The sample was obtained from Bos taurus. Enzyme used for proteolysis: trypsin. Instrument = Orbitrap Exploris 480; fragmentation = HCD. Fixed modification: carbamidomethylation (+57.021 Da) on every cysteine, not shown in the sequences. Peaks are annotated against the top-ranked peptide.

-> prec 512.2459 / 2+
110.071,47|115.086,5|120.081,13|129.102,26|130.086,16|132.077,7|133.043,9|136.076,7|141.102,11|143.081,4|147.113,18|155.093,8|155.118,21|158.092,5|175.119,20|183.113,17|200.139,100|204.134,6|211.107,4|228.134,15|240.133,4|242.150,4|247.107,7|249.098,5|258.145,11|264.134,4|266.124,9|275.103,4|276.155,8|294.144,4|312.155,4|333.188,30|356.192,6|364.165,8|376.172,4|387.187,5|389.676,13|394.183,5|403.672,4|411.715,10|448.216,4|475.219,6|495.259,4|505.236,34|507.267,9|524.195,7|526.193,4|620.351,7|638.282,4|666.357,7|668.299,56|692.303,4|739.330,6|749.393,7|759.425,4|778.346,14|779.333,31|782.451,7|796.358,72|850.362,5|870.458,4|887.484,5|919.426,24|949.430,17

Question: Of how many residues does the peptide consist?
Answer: Peptide length = 9 residues.

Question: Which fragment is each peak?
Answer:
136.076: immonium Y
158.092: y1-17
175.119: y1
200.139: a2
211.107: b2-17
228.134: b2
242.150: int IQ
333.188: y3
356.192: b3
389.676: y7-18^2
448.216: y4
505.236: y5
668.299: y6
779.333: y7-17
796.358: y7

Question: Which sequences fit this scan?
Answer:
  NIQYGDSAR	confident